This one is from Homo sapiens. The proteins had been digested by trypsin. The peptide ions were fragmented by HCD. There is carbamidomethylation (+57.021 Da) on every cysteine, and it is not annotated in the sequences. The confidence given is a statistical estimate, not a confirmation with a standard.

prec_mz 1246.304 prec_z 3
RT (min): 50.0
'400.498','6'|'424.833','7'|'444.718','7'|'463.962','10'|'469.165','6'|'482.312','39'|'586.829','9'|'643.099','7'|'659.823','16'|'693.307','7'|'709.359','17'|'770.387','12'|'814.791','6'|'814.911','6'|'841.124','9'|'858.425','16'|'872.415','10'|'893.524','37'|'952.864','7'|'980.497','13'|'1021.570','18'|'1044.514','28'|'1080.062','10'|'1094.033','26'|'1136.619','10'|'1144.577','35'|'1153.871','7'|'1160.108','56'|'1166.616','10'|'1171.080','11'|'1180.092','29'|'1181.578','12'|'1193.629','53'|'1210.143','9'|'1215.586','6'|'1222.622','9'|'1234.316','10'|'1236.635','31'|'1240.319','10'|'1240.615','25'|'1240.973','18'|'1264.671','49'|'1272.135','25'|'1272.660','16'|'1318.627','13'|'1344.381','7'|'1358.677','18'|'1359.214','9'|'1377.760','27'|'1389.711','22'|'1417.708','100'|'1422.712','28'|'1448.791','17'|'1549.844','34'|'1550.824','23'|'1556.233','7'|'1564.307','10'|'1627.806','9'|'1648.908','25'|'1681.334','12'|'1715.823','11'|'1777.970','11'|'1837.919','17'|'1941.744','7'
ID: YVICVRFGGEHVPNSPFQVTALAGDQPSVQPPLR isolated at M+1
Reliability: 90%
Mods: only the fixed ones
Formula: C168H259N47O48S
Matched intensity: 68%
Organism: Homo sapiens
Neutral mass: 3735.890 Da (M+1 peak)
Residues whose order the peaks leave open: Y1-E10, P13-N14, P16-F17, P27-Q30, P31-R34
Interpreted peaks: 482.312 = y4; 659.823 = b11^2+; 709.359 = b12^2+; 814.911 = b14^2+; 858.425 = b15^2+; 893.524 = y8; 980.497 = b17^2+; 1021.570 = y9; 1044.514 = b18^2+; 1094.033 = b19^2+; 1136.619 = y10; 1144.577 = b20^2+; 1160.108 = y22^2+; 1171.080 = b21-H2O^2+; 1180.092 = b21^2+; 1181.578 = b10; 1193.629 = y11; 1236.635 = b22^2+; 1240.319 = precursor-NH3^3+; 1264.671 = y12; 1272.135 = b23^2+; 1318.627 = b11; 1377.760 = y13; 1389.711 = a12; 1417.708 = b12; 1448.791 = y14; 1549.844 = y15; 1627.806 = b30^2+; 1648.908 = y16; 1715.823 = b15